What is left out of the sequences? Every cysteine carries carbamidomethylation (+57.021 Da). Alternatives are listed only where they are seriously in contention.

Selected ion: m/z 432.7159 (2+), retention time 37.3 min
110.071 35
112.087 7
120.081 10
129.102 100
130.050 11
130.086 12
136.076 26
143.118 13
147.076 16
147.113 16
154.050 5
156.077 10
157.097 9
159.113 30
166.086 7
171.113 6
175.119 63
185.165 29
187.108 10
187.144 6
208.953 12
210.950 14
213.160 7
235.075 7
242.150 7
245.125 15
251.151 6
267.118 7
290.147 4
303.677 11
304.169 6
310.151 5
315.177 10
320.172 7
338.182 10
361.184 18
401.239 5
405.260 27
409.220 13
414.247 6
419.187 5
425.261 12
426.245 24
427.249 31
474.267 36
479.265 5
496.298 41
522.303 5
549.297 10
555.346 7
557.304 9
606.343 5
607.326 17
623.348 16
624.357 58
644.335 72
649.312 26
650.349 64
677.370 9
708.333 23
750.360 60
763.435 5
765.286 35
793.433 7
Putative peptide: GVSM[Oxidation]IADR, probability 99%
PTMs: oxidation on M4; Theoretical neutral mass: 863.4171 Da; Explained intensity: 28%; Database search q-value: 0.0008; Measured neutral mass: 863.417 Da
Fragment matches: a2 (129.10); y6-64 (644.34); y1 (175.12); y4 (474.27); y6 (708.33); y3 (361.18); y5-64 (557.30); b2 (157.10); imm(R-17) (112.09); y2 (290.15)
Probable second peptide in the scan: AGIQAIHR, 2+, precursor 433.25. Ions: b3 (242.15); y3 (425.26); y4 (496.30); y5 (624.36)

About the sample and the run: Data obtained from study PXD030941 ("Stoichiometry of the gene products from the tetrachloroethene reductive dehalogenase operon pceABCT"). Digestion of the proteins employed trypsin. Run on Orbitrap Exploris 480.